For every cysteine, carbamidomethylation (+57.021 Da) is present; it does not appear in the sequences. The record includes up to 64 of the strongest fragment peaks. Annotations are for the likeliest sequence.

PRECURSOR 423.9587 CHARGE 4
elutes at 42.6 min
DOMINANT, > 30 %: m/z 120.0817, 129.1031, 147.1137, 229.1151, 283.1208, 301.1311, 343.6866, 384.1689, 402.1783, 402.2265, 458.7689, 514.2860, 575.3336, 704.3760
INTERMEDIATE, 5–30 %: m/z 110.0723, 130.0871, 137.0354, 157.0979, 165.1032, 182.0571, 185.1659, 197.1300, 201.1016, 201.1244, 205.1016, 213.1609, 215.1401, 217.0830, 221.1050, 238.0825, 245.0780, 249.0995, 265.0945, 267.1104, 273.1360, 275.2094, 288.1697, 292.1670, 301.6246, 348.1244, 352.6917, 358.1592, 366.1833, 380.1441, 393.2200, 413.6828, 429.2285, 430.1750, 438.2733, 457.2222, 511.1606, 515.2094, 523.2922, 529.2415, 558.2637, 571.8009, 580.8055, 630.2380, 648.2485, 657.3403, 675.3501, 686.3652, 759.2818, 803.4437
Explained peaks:
ion	m/z
y1 +K	147.1137
y2 +K	275.2094
y3 +Y	438.2733
y4 +H	575.3336
y4 2+	288.1697
y5 +E	704.3760
y5 2+	352.6917
y6 +V	803.4437
y6 2+	402.2265
y7 2+ +L	458.7689
y8 2+ +E	523.2922
y9 2+ +D	580.8055
b4 2+	267.1104
b5 +D	648.2485
y1-H2O	129.1031
y1-NH3	130.0871
y5-H2O	686.3652
y5-H2O 2+	343.6866
y6-H2O 2+	393.2200
y8-H2O 2+	514.2860
y9-H2O 2+	571.8009
b4-H2O	515.2094
b5-H2O	630.2380
b6-H2O	759.2818
b6-H2O 2+	380.1441
int(LV-CO)	185.1659
int(LV)	213.1609
int(DE-CO)	217.0830
int(DE)	245.0780
int(HY-CO)	273.1360
int(YK)	292.1670
int(HY)	301.1311
int(HYK)	429.2285
int(EHY)	430.1750
int(VEHY)	529.2415
imm(H)	110.0723
imm(F)	120.0817
What it could be:
1) FHTM(ox)DELVEHYKK (70%)
2) FH(ox)TMDELVEHYKK (30%)
Measured neutral mass: 1691.806 Da

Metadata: Source species: Homo sapiens. For digestion, trypsin was used. Tandem mass spectra were obtained by HCD.